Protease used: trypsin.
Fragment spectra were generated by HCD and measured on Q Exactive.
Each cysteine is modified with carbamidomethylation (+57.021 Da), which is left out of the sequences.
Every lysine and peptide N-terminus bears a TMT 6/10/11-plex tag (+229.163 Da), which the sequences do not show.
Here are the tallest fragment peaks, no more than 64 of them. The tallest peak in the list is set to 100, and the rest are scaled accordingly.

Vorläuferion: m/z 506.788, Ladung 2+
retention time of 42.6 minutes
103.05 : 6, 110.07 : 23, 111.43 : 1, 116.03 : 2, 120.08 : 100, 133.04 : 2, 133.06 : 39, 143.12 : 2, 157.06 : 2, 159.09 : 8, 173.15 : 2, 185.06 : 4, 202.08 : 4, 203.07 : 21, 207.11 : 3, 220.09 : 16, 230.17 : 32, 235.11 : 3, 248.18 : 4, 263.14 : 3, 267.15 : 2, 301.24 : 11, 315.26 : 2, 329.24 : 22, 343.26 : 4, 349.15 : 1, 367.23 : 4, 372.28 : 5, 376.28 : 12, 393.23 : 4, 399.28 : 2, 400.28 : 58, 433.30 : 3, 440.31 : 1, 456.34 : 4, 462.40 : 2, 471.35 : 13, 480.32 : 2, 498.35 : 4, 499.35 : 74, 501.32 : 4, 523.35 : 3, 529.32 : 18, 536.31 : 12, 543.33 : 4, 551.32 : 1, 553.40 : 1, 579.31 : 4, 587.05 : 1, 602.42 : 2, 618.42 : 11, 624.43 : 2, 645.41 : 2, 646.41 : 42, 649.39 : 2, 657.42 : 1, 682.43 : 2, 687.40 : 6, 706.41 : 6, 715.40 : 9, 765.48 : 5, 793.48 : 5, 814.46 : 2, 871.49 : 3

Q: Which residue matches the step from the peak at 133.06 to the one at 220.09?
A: gap=87.03; residue=serine (S); residue mass=87.03

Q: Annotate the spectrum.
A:
133.06	y1 +N
220.09	y2 +S
329.24	b1 +V
400.28	b2 +A
499.35	b3 +V
646.41	b4 +F
793.48	b5 +F
116.03	y1-NH3
202.08	y2-H2O
203.07	y2-NH3
349.15	y3-H2O
301.24	a1
372.28	a2
471.35	a3
618.42	a4
207.11	int(FS-CO)
235.11	int(FS)
120.08	immonium F
230.17	intact tag

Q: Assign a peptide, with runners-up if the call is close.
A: {"VAVFFSN": "very high, 98%"}

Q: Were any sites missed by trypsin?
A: There are none.

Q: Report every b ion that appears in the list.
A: b1, b2, b3, b4 and b5.

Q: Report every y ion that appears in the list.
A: y1 and y2.